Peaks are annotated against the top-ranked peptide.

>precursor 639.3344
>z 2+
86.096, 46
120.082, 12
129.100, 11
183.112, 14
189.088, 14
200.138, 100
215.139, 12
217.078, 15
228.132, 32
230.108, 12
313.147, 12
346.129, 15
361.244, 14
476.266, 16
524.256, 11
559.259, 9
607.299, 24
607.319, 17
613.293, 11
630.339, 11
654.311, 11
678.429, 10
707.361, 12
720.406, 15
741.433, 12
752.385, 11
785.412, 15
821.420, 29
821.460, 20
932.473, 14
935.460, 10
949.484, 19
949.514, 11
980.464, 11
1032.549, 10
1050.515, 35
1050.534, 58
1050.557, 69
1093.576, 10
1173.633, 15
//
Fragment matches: y3 (361.24); y4 (476.27); y5 (607.32); y6 (720.41); y7 (821.46); y8 (949.51); y9 (1050.56); b2 (228.13); y8-NH3 (932.47); y9-H2O (1032.55); a2 (200.14); precursor-H2O²⁺ (630.34); L/I immonium (86.10)
Proposed peptide: NITQTLMDTLK
Reliability: 99%
Mods: none; Calculated monoisotopic mass: 1276.6697 Da; Error: -12.1 ppm; Matched intensity: 47%; Backbone bonds with an ion: 7 of 10; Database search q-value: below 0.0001; From protein: Rab3 GTPase-activating protein non-catalytic subunit (RAB3GAP2, Q9H2M9); Protein positions: 611-621; Protein's organism: Homo sapiens

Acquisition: Sampled organism(s): Homo sapiens. Experimental condition: material: induced pluripotent stem cells; strain: 32R1-P32. For digestion, trypsin was used. Measurements were performed with TripleTOF 5600 as the instrument.